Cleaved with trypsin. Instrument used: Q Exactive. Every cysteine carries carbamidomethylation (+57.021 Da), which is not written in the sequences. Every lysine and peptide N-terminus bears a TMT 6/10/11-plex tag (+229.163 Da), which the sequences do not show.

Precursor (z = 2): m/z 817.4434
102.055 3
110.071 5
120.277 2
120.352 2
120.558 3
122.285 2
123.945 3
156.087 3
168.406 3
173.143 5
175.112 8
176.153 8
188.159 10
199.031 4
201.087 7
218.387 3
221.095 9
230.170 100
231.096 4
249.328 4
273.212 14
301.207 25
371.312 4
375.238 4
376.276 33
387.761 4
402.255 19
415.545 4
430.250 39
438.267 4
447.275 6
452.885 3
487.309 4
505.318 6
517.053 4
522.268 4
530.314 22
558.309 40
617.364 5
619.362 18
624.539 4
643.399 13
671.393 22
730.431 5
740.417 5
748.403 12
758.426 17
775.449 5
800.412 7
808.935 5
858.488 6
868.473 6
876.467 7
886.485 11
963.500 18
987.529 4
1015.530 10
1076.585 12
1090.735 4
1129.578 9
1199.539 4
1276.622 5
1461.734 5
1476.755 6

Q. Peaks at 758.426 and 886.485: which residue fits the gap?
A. Delta = 128.059; match: glutamine (Q) (residue mass 128.059).

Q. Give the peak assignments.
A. y1 +K = 376.276; y2 +E = 505.318; y3 +N = 619.362; y4 +E = 748.403; y5 +Q = 876.467; y6 +S = 963.500; y7 +L = 1076.585; b1 +A = 301.207; b2 +E = 430.250; b3 +Q = 558.309; b4 +L = 671.393; b5 +S = 758.426; b6 +Q = 886.485; b7 +E = 1015.530; b8 +N = 1129.578; y2-H2O = 487.309; b5-H2O = 740.417; b6-H2O = 868.473; a1 = 273.212; a2 = 402.255; a3 = 530.314; a4 = 643.399; a5 = 730.431; a6 = 858.488; a7 = 987.529; parent-NH3++ = 808.935; E immonium = 102.055; intact tag = 230.170

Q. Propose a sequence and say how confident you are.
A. {"AEQLSQENEK": "99%"}

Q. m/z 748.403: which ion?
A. Identity of m/z 748.403: y4 - the last 4 residues (ENEK), charge 1+.

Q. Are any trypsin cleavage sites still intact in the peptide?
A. None were missed.

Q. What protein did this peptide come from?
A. Cytospin-B (SPECC1, Q5M775), residues 433 to 442.

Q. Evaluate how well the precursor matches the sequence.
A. The m/z calculates to 817.4435, so the error is -0.1 ppm.